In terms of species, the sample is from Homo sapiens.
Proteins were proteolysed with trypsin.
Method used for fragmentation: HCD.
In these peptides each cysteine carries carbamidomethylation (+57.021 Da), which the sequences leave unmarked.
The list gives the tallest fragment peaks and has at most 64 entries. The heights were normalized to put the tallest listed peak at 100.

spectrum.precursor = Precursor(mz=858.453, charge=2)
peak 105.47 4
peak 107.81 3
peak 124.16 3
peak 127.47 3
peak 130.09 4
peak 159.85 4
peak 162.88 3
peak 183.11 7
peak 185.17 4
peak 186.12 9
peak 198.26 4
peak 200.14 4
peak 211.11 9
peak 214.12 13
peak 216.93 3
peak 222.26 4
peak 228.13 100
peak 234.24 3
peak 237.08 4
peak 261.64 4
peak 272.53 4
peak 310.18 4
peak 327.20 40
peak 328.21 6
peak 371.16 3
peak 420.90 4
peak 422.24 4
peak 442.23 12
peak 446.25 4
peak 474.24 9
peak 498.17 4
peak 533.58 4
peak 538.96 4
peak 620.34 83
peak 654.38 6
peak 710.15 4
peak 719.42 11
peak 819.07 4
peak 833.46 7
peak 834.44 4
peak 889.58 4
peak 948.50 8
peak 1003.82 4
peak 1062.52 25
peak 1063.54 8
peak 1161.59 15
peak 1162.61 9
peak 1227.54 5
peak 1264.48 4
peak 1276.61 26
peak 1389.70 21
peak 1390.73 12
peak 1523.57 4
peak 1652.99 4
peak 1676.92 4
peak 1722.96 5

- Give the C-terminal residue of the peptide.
  K (lysine).

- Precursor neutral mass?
  1714.891 Da, from (m/z − 1.00728) × 2.

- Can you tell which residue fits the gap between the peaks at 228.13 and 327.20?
  The spacing comes out at 99.07. That corresponds to valine (V), residue mass 99.07.

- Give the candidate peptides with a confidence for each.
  {"INVLDVNDNVPTFQK": 0.99}

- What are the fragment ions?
  130.09 y1-NH3, 186.12 int(NV-CO), 200.14 a2, 211.11 b2-NH3, 214.12 int(NV), 228.13 b2, 310.18 b3-NH3, 327.20 b3, 422.24 y3, 442.23 int(NVLD), 620.34 y5, 654.38 b6, 833.46 y7, 1062.52 y9, 1161.59 y10, 1276.61 y11, 1389.70 y12

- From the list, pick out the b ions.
  b2, b3 and b6.

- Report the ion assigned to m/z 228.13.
  m/z: 228.13 | Ion: b2 | Description: the first 2 residues (IN), charge 1+

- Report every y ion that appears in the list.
  y3, y5, y7, y9, y10, y11 and y12.